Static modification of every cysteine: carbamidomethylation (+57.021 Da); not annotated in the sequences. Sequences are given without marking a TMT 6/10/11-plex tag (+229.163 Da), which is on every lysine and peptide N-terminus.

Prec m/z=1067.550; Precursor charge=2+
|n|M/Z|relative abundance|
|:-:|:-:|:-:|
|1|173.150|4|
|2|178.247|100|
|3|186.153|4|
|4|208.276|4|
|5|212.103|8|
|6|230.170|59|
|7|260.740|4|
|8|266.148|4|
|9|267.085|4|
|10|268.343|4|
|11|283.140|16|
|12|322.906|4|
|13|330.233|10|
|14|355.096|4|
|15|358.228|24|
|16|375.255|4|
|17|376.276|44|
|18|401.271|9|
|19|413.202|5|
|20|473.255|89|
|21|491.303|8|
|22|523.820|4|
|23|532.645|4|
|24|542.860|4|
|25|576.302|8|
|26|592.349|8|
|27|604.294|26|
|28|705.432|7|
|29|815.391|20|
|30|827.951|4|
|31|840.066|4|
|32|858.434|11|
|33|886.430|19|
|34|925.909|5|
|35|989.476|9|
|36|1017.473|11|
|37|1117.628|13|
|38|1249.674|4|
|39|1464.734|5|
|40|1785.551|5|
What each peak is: 376.276: y(1) +K; 491.303: y(2) +D; 592.349: y(3) +T; 705.432: y(4) +L; 1117.628: y(8); 358.228: b(1) +Q; 473.255: b(2) +D; 604.294: b(3) +M; 815.391: b(5) +PN; 886.430: b(6) +A; 1017.473: b(7) +M; 330.233: a(1); 576.302: a(3); 858.434: a(6); 989.476: a(7); 212.103: int PN; 283.140: int PNA; 413.202: int PVSE; 230.170: intact tag
Peptide matches: {"QDMPNAMPVSELTDK": "confident, 99%"}
Elemental formula: C85[13C]8H154N20[15N]2O30S2
Calculated monoisotopic mass: 2133.0852 Da
Cleavages seen: 10 of 14
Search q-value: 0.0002
Protein match: ADP-ribosylation factor 5 (ARF5, P84085)
Organism: Homo sapiens
Observed mass: 2133.085 Da
Stretches of unproven order: P4-N5, P8-E11

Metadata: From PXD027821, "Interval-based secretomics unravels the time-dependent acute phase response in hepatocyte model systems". The specimen is from Homo sapiens. The sample: material: secretome (cell culture supernatant). The protein sample was treated with trypsin for digestion. The mass spectrometer was Q Exactive.